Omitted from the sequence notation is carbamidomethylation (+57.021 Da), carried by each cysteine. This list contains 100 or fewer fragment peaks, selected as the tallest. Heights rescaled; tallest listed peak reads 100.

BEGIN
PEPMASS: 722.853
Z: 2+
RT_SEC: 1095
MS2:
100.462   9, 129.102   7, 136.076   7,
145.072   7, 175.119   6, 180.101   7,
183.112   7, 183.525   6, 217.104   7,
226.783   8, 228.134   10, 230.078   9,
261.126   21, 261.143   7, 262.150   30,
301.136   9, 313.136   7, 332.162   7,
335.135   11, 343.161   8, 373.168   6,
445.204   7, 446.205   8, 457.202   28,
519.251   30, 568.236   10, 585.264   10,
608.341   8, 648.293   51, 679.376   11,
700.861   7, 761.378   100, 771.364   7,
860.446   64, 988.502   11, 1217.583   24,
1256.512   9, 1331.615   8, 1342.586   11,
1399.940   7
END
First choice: [+43.0058]-DAQVQNAQCVLR, doubtful
Ions assigned:
175.119 → y1
230.078 → b2
457.202 → b4
568.236 → b5-NH3
585.264 → b5
860.446 → y7
988.502 → y8

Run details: Sample origin: Mus musculus. Experimental condition: strain: NIH3T3; material: cell lysate; extract: biotinylated 20(S)-hydroxycholesterol probe pulldown. The digesting enzyme was trypsin. Fragmented using HCD.